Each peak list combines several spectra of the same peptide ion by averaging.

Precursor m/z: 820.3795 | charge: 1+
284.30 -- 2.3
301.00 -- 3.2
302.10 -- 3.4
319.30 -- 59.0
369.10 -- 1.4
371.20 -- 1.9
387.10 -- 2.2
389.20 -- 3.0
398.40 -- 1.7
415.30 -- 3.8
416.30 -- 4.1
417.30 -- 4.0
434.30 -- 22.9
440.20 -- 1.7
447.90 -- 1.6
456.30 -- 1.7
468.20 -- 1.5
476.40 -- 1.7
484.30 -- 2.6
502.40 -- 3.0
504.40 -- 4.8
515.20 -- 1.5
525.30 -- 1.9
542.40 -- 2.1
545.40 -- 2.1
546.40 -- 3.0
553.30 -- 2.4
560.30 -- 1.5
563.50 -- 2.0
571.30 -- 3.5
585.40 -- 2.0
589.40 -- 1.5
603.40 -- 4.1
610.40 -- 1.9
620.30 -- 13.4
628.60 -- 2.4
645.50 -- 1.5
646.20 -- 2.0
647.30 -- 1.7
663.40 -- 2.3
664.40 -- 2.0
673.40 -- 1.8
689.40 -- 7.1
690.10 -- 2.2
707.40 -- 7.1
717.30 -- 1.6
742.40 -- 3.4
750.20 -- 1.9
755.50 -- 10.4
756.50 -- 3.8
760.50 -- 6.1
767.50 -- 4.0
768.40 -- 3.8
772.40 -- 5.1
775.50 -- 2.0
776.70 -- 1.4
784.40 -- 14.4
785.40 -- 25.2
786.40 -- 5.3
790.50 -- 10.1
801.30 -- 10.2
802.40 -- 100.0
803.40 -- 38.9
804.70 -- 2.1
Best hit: LSGEDSGR
Certainty: secure
Modifications: none
Formula: C31H53N11O15
Bonds covered: 3 of 7
Source protein: 2-oxoglutarate dehydrogenase E1 component (sucA, P0AFG3)
Protein positions: 613-620
Organism: Escherichia coli
Peaks accounted for:
- 319.30: y(3)+
- 434.30: y(4)+
- 620.30: y(6)+
- 802.40: precursor-H2O+

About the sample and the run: The specimen is from Escherichia coli. Fragmentation was done with CID. MS2 resolution: low (0.5 m/z tolerance).